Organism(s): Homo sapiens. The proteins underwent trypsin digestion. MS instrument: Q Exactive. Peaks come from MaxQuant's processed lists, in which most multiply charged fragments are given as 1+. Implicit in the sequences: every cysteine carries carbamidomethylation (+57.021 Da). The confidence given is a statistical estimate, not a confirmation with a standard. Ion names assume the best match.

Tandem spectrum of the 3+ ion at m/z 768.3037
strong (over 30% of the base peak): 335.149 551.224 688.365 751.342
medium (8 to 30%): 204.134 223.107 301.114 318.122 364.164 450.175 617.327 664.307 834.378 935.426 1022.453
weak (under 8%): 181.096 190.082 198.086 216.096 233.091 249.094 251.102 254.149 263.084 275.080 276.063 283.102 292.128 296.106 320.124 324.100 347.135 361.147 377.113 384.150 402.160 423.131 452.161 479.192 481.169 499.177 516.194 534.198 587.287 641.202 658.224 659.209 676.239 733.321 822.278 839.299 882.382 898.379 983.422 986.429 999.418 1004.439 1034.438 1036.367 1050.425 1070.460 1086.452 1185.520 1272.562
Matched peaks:
y2	335.149
y6	751.342
y4	551.224
y9-CH4SO	1022.453
y5	664.307
y7-CH4SO	834.378
y8-CH4SO	935.426
y3	450.175
int SY-CO	223.107
b3	301.114
y2-NH3	318.122
y9	1086.452
int CYQ	452.161
b4	402.160
b9-H2O	1036.367
b6-NH3	659.209
y7	898.379
int CY-CO	296.106
int YQ	292.128
b3-H2O	283.102
y10-CH4SO	1185.520
int DC	276.063
int TN	216.096
b6	676.239
b4-H2O	384.150
b5-NH3	499.177
int NC	275.080
int TN-H2O	198.086
y8	999.418
int SY	251.102
int CY	324.100
b6-H2O	658.224
y4-NH3	534.198
int TDC	377.113
b7-NH3	822.278
int SY-H2O	233.091
b7	839.299
Rank 1: N(deam)GQTNCYQSYSTM(ox)SITDCR 90%; NGQ(deam)TNCYQSYSTM(ox)SITDCR 5%
The fragments leave the site open.
Modified residues: deamidation on N1 and oxidation on M13
Theoretical neutral mass: 2301.8936 Da
Mass error: -1.9 ppm
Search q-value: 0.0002
Protein: Ribonuclease pancreatic (RNASE1, P61823)
Precursor neutral mass: 2301.889 Da
Order not shown by the fragments: N1-Q3, N5-C6, Q8-Y10, C18-R19